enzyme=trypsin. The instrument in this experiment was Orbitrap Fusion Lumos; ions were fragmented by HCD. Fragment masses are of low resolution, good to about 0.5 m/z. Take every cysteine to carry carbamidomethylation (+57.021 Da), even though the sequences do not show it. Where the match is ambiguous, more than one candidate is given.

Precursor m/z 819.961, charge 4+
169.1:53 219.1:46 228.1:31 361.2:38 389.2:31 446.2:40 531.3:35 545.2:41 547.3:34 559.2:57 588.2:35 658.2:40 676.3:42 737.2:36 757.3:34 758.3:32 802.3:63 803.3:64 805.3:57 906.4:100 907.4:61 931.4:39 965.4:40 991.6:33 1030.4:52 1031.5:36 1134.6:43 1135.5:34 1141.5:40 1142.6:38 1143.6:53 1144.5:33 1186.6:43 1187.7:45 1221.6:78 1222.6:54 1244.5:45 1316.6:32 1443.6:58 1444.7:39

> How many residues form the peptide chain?
Residues: 31.

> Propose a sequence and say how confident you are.
AFINIVVLDRPGPPTGPVVISDITEESVTLK, probability 0.99

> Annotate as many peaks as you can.
219.1 [b(2)], 361.2 [y(3)], 446.2 [b(4)], 547.3 [y(5)], 559.2 [b(5)], 676.3 [y(6)], 757.3 [b(7)], 803.3 [y(23)+++], 805.3 [y(7)], 906.4 [y(8)], 907.4 [y(8) 13C], 991.6 [y(19)++], 1134.6 [y(10)], 1135.5 [y(10) 13C], 1141.5 [b(10)], 1186.6 [b(23)++], 1221.6 [y(11)], 1222.6 [y(11) 13C]

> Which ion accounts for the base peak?
The peak at m/z 906.4 comes from y(8), that is, the last 8 residues (TEESVTLK), charge 1+.

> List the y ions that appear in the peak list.
y3, y5, y6, y7, y8, y10, y11, y19 and y23.

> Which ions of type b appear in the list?
b2, b4, b5, b7, b10 and b23.

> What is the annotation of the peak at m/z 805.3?
m/z 805.3 represents y(7), namely the last 7 residues (EESVTLK), charge 1+.